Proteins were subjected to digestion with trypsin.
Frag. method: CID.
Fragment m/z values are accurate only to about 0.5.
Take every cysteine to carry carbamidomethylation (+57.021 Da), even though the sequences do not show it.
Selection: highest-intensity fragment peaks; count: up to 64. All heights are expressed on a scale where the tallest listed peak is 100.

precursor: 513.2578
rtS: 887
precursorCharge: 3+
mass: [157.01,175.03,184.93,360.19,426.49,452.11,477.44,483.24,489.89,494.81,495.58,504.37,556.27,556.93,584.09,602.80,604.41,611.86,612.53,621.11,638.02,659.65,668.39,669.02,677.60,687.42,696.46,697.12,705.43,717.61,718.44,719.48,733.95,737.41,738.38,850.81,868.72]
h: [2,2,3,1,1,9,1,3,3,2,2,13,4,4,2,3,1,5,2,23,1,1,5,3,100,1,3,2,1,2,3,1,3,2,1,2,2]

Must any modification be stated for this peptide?
No, nothing to report.

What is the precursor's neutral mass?
The calculation (m/z − 1.00728) × 3 returns 1536.752 Da.

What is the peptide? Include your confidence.
1) ALLESTHHYHMAK (prob. 98%)

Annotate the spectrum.
157.01 [a2], 452.11 [y11+++], 489.89 [y12+++], 556.27 [y9++], 611.86 [y10-H2O++], 621.11 [y10++], 668.39 [y11-H2O++], 677.60 [y11++], 696.46 [b12++], 733.95 [y12++]

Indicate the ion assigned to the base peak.
The ion y11++ accounts for m/z 677.60: the last 11 residues (LESTHHYHMAK), charge 2+.